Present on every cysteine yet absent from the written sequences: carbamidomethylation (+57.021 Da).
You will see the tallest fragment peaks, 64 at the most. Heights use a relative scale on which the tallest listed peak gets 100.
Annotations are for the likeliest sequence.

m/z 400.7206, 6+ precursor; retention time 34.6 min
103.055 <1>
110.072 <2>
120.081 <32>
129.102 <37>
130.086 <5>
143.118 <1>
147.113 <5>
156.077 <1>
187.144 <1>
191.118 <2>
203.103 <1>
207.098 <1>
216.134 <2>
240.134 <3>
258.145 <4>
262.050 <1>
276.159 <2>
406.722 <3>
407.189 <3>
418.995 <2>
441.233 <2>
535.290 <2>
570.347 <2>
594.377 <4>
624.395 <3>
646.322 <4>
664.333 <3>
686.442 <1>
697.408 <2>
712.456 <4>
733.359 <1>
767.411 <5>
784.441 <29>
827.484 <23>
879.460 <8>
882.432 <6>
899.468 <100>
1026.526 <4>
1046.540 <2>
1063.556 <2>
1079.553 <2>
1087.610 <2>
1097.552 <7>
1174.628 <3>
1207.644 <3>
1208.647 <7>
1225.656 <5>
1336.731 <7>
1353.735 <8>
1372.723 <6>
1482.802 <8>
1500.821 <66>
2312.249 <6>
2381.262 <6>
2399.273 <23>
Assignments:
| m/z | ion |
|---|---|
| 147.113 | y1 +K |
| 276.159 | y2 +E |
| 535.290 | y4 +KM |
| 664.333 | y5 +E |
| 879.460 | y7 +SK |
| 1026.526 | y8 +F |
| 1097.552 | y9 +A |
| 1225.656 | y10 +K |
| 1500.821 | y12 +FK |
| 2312.249 | y19 |
| 258.145 | b3 +SGL |
| 570.347 | b5 +RR |
| 784.441 | b7 +VD |
| 899.468 | b8 +D |
| 1046.540 | b9 +F |
| 1174.628 | b10 +K |
| 129.102 | y1-H2O |
| 130.086 | y1-NH3 |
| 646.322 | y5-H2O |
| 1079.553 | y9-H2O |
| 1207.644 | y10-H2O |
| 1336.731 | y11-NH3 |
| 1482.802 | y12-H2O |
| 240.134 | b3-H2O |
| 767.411 | b7-NH3 |
| 882.432 | b8-NH3 |
| 441.233 | b8-H2O^2 |
| 2399.273 | precursor |
| 216.134 | internal SK |
| 120.081 | imm(F) |
Possible identities: {"SGLRRVDDFKKAFSKEKMEK": "99%"}
PTMs: none
Formula: C105H175N31O31S
Theoretical neutral mass: 2398.2791 Da
Explained intensity: 81%
Observed mass: 2398.280 Da
Residues the ladder does not order: G2-L3, V6-D7, S14-K15, K17-M18

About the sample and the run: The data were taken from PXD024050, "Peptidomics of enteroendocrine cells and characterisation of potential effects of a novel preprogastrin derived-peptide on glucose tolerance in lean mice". Sample from Mus musculus. No protease step here; the peptides were measured undigested. Acquisition instrument: Q Exactive.